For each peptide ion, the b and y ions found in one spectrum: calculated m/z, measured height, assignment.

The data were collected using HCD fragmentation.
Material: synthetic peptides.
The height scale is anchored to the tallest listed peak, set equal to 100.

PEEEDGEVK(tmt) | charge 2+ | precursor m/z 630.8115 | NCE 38
- 227.103: 88 <b2>
- 356.145: 39 <b3>
- 376.276: 100 <y1>
- 475.344: 68 <y2>
- 485.188: 8 <b4>
- 600.215: 8 <b5>
- 604.387: 16 <y3>
- 661.408: 64 <y4>
- 776.435: 40 <y5>
- 905.478: 23 <y6>
- 1034.520: 25 <y7>
- 1163.563: 14 <y8>

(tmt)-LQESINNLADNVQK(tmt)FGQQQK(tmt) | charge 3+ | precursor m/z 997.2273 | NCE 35
- 343.254: 59 <b1>
- 376.276: 53 <y1>
- 471.313: 41 <b2>
- 504.334: 29 <y2>
- 600.355: 53 <b3>
- 632.393: 29 <y3>
- 661.403: 29 <y7++>
- 687.387: 53 <b4>
- 725.433: 29 <y8++>
- 760.451: 12 <y4>
- 774.967: 18 <y9++>
- 800.472: 47 <b5>
- 817.473: 71 <y5>
- 831.988: 100 <y10++>
- 889.502: 24 <y11++>
- 914.514: 41 <b6>
- 925.020: 24 <y12++>
- 964.541: 76 <y6>
- 981.562: 12 <y13++>
- 1013.570: 35 <b14++>
- 1028.557: 53 <b7>
- 1038.584: 12 <y14++>
- 1087.104: 24 <b15++>
- 1095.605: 24 <y15++>
- 1115.615: 6 <b16++>
- 1141.641: 29 <b8>
- 1152.147: 12 <y16++>
- 1179.645: 12 <b17++>
- 1195.663: 18 <y17++>
- 1212.679: 18 <b9>
- 1243.674: 12 <b18++>
- 1260.185: 12 <y18++>
- 1307.703: 12 <b19++>
- 1321.799: 24 <y7>
- 1324.214: 12 <y19++>
- 1327.706: 53 <b10>
- 1441.748: 12 <b11>
- 1449.858: 18 <y8>
- 1540.817: 12 <b12>
- 1668.875: 6 <b13>

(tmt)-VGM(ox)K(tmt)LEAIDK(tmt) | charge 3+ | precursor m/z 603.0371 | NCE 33
- 329.239: 15 <b1>
- 376.276: 42 <y1>
- 386.260: 3 <b2>
- 445.780: 3 <b4++>
- 491.303: 12 <y2>
- 502.322: 6 <b5++>
- 566.844: 14 <b6++>
- 602.362: 8 <b7++>
- 604.387: 100 <y3>
- 637.908: 8 <y7++>
- 658.904: 5 <b8++>
- 675.424: 17 <y4>
- 716.418: 13 <b9++>
- 739.936: 5 <y9++>
- 804.466: 5 <y5>
- 917.551: 3 <y6>

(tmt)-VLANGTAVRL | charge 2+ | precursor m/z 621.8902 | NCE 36
- 132.102: 5 <y1>
- 288.203: 8 <y2>
- 329.239: 99 <b1>
- 442.323: 49 <b2>
- 513.360: 27 <b3>
- 556.343: 45 <b9++>
- 616.378: 15 <y6>
- 627.403: 16 <b4>
- 684.424: 17 <b5>
- 730.421: 22 <y7>
- 785.472: 28 <b6>
- 801.458: 71 <y8>
- 856.509: 68 <b7>
- 914.542: 100 <y9>
- 955.577: 24 <b8>

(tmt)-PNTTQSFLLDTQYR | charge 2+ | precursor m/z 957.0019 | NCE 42
- 175.119: 50 <y1>
- 338.182: 12 <y2>
- 441.266: 17 <b2>
- 466.241: 9 <y3>
- 542.314: 15 <b3>
- 567.289: 100 <y4>
- 643.361: 15 <b4>
- 682.315: 7 <y5>
- 771.420: 17 <b5>
- 795.400: 4 <y6>
- 858.452: 22 <b6>
- 908.484: 4 <y7>
- 1005.520: 17 <b7>
- 1055.552: 3 <y8>
- 1118.604: 6 <b8>
- 1142.584: 2 <y9>
- 1346.715: 3 <b10>

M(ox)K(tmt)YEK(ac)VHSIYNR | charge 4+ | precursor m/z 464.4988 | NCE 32
- 175.119: 22 <y1>
- 253.154: 16 <b2++>
- 289.162: 10 <y2>
- 334.686: 20 <b3++>
- 395.204: 48 <y6++>
- 444.738: 28 <y7++>
- 450.898: 8 <y10+++>
- 452.225: 46 <y3>
- 505.301: 40 <b2>
- 529.791: 88 <y8++>
- 565.309: 31 <y4>
- 569.984: 59 <y11+++>
- 594.312: 73 <y9++>
- 652.341: 75 <y5>
- 675.844: 100 <y10++>
- 789.400: 68 <y6>
- 888.469: 15 <y7>

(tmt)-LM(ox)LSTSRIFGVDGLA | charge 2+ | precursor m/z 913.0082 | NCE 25
- 343.254: 6 <b1>
- 490.290: 2 <b2>
- 517.797: 1 <b7++>
- 531.277: 1 <y6>
- 574.339: 1 <b8++>
- 603.374: 2 <b3>
- 647.873: 3 <b9++>
- 676.384: 1 <b10++>
- 678.346: 1 <y7>
- 725.918: 8 <b11++>
- 783.432: 100 <b12++>
- 791.453: 2 <b5>
- 811.942: 5 <b13++>
- 868.484: 32 <b14++>
- 1034.563: 2 <y10>
- 1147.671: 1 <b8>
- 1222.643: 3 <y12>
- 1294.739: 1 <b9>
- 1335.727: 2 <y13>
- 1482.762: 2 <y14>

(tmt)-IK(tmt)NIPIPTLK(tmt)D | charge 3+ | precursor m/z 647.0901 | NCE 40
- 343.254: 6 <b1>
- 350.760: 8 <b2++>
- 401.747: 8 <y5++>
- 407.781: 79 <b3++>
- 464.323: 100 <b4++>
- 491.303: 15 <y2>
- 512.850: 14 <b5++>
- 569.392: 21 <b6++>
- 604.387: 14 <y3>
- 668.442: 2 <b8++>
- 700.512: 3 <b2>
- 705.434: 14 <y4>
- 799.008: 1 <y10++>
- 802.487: 71 <y5>
- 814.555: 16 <b3>
- 915.571: 4 <y6>
- 927.639: 11 <b4>
- 1012.624: 13 <y7>
- 1024.692: 2 <b5>
- 1137.776: 3 <b6>

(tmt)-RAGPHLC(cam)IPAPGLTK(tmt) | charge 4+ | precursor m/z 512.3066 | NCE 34
- 239.165: 4 <y2++>
- 341.190: 11 <b7+++>
- 372.744: 54 <y5++>
- 374.724: 6 <b5++>
- 376.276: 40 <y1>
- 378.885: 7 <b8+++>
- 386.271: 1 <b1>
- 408.263: 1 <y6++>
- 411.236: 2 <b9+++>
- 431.266: 10 <b6++>
- 477.323: 65 <y2>
- 511.282: 74 <b7++>
- 513.331: 5 <y8++>
- 554.318: 17 <y14+++>
- 557.650: 1 <b14+++>
- 567.824: 100 <b8++>
- 590.407: 15 <y3>
- 616.350: 25 <b9++>
- 647.429: 39 <y4>
- 651.869: 89 <b10++>
- 700.395: 1 <b11++>
- 728.906: 27 <b12++>
- 744.482: 23 <y5>
- 748.442: 1 <b5>
- 785.448: 1 <b13++>
- 815.519: 2 <y6>
- 861.526: 1 <b6>
- 1134.640: 2 <b8>

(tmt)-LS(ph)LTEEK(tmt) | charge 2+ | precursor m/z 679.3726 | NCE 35
- 343.254: 100 <b1>
- 376.276: 72 <y1>
- 505.318: 41 <y2>
- 510.253: 11 <b2>
- 623.337: 2 <b3>
- 634.361: 25 <y3>
- 735.409: 34 <y4>
- 848.493: 28 <y5>
- 853.427: 2 <b5>
- 982.470: 1 <b6>
- 1015.491: 2 <y6>

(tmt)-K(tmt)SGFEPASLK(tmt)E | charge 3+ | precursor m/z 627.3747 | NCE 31
- 294.218: 2 <b1++>
- 337.734: 2 <b2++>
- 366.244: 5 <b3++>
- 437.266: 20 <y6++>
- 439.779: 11 <b4++>
- 504.300: 100 <b5++>
- 505.318: 16 <y2>
- 552.826: 9 <b6++>
- 587.428: 3 <b1>
- 588.345: 16 <b7++>
- 618.402: 7 <y3>
- 631.861: 10 <b8++>
- 688.403: 3 <b9++>
- 705.434: 14 <y4>
- 776.472: 8 <y5>
- 873.524: 35 <y6>
- 878.550: 3 <b4>
- 1002.567: 3 <y7>
- 1007.593: 11 <b5>

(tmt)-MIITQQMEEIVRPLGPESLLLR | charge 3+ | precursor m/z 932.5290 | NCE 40
- 175.119: 96 <y1>
- 288.203: 9 <y2>
- 301.205: 4 <y5++>
- 361.211: 100 <b1>
- 401.287: 4 <y3>
- 474.295: 86 <b2>
- 514.371: 7 <y4>
- 587.379: 69 <b3>
- 601.403: 36 <y5>
- 625.883: 10 <y11++>
- 688.427: 32 <b4>
- 731.959: 16 <y13++>
- 796.480: 17 <y14++>
- 816.485: 34 <b5>
- 827.499: 14 <y7>
- 851.465: 11 <b12++>
- 884.520: 22 <y8>
- 926.522: 7 <y16++>
- 944.544: 32 <b6>
- 990.551: 7 <y17++>
- 997.604: 7 <y9>
- 1054.580: 7 <y18++>
- 1075.584: 13 <b7>
- 1094.657: 81 <y10>
- 1098.092: 9 <b17++>
- 1105.104: 15 <y19++>
- 1161.646: 21 <y20++>
- 1198.150: 7 <b19++>
- 1204.627: 9 <b8>
- 1218.188: 15 <y21++>
- 1333.669: 13 <b9>
- 1446.753: 5 <b10>

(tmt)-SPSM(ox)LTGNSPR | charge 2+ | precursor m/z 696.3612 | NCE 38
- 175.119: 13 <y1>
- 272.172: 26 <y2>
- 317.202: 100 <b1>
- 359.204: 8 <y3>
- 501.287: 8 <b3>
- 530.268: 21 <y5>
- 538.264: 4 <y10++>
- 631.316: 12 <y6>
- 648.322: 7 <b4>
- 744.400: 10 <y7>
- 761.406: 3 <b5>
- 862.454: 3 <b6>
- 919.476: 2 <b7>
- 978.467: 3 <y9>
- 1033.519: 3 <b8>
- 1075.520: 12 <y10>

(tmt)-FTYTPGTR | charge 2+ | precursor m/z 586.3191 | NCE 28
- 175.119: 69 <y1>
- 276.167: 3 <y2>
- 377.239: 46 <b1>
- 430.241: 34 <y4>
- 478.286: 23 <b2>
- 531.289: 11 <y5>
- 641.350: 28 <b3>
- 694.352: 18 <y6>
- 742.397: 100 <b4>
- 795.400: 50 <y7>
- 896.472: 12 <b6>
- 997.519: 22 <b7>